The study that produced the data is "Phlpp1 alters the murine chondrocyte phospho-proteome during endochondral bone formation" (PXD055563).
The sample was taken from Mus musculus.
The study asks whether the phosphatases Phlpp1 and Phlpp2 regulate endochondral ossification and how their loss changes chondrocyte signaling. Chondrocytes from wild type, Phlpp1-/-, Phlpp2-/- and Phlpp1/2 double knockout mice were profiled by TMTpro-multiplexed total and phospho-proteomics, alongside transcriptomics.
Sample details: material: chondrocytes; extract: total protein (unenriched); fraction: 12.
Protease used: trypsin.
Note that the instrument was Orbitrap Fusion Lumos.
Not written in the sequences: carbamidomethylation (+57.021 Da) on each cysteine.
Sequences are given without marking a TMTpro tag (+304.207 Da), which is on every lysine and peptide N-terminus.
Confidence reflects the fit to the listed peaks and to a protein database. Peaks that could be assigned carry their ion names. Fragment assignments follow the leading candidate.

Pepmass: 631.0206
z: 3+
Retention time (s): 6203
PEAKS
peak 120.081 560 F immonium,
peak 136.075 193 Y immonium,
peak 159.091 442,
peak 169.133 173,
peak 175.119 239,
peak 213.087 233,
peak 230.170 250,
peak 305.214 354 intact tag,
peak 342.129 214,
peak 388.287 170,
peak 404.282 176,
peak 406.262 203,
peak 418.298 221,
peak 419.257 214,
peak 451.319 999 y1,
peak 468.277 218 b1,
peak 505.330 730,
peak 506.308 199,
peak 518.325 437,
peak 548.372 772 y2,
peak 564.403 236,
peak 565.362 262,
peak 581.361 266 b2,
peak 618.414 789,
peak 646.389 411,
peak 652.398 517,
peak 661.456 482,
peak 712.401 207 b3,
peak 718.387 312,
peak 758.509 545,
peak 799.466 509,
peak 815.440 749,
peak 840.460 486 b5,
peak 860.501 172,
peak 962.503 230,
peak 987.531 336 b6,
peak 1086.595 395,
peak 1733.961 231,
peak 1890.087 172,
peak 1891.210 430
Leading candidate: YIMAGFPVCPK [99%]
Modified residues: only the fixed ones
Molecular formula: C76[13C]14H141N15[15N]4O20S2
Monoisotopic mass: 1890.0393 Da
Precursor mass error: +0.4 ppm
Matched intensity: 30%
Bonds covered: 7 of 10
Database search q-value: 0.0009
From protein: 2',5'-phosphodiesterase 12 (Pde12, Q3TIU4)
Protein positions: 171-181